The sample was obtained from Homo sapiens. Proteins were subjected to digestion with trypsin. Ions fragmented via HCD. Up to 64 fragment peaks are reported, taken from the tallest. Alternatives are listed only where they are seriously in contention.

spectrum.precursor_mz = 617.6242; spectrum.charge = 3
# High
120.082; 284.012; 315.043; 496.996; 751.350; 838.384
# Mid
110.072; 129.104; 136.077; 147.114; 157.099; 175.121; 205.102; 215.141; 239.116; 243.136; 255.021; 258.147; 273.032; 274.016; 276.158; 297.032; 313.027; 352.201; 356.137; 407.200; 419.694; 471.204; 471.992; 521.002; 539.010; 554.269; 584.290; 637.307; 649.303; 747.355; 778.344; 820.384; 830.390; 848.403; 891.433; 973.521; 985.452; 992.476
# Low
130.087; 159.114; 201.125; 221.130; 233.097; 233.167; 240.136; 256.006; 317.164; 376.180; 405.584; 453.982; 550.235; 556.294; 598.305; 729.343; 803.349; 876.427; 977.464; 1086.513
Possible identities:
#1 TMTHIYTFSNTFMEK (confidence 99%)
Monoisotopic mass: 1849.8379 Da | Precursor error: +7.0 ppm | Bond coverage: 9 of 14 | Organism: Homo sapiens | Order not fixed by the main ion series: T1-M2, T3-H4, F8-T11
Fragment matches: 110.072 (immonium H), 120.082 (immonium F), 129.104 (y1-H2O), 130.087 (y1-NH3), 136.077 (immonium Y), 147.114 (y1), 205.102 (a2), 233.097 (b2), 239.116 (int. TH), 258.147 (y2-H2O), 276.158 (y2), 352.201 (int. THI), 376.180 (y6-H2O++), 407.200 (y3), 419.694 (y7-H2O++), 471.204 (b4), 554.269 (y4), 556.294 (a5), 584.290 (b5), 637.307 (y5-H2O), 649.303 (b11++), 729.343 (b6-H2O), 747.355 (b6), 751.350 (y6-H2O), 830.390 (b7-H2O), 838.384 (y7-H2O), 848.403 (b7), 977.464 (b8-H2O), 985.452 (y8-H2O)